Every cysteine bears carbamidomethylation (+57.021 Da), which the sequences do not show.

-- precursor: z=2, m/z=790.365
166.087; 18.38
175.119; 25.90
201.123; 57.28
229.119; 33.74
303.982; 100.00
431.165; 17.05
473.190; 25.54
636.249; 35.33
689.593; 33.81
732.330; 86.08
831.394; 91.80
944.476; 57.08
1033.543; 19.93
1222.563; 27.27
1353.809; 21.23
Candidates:
1. DIEDYIVAQENDR - very high, 99%
Mods: none
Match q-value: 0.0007
Measured neutral mass: 1578.715 Da
Stretches of unproven order: D1-I2, A8-D12
Interpreted peaks: 175.119 [y1]; 201.123 [a2]; 229.119 [b2]; 473.190 [b4]; 636.249 [b5]; 732.330 [y6]; 831.394 [y7]; 944.476 [y8]; 1222.563 [y10]

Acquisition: The biological material was derived from Danio rerio. Experimental condition: material: photoreceptor outer segments (retina); genotype: wild type sibling; time: adult, 5 months; extract: sucrose gradient enriched outer segments. Digestion enzyme: trypsin. Fragmentation by HCD; spectra measured on Q Exactive HF.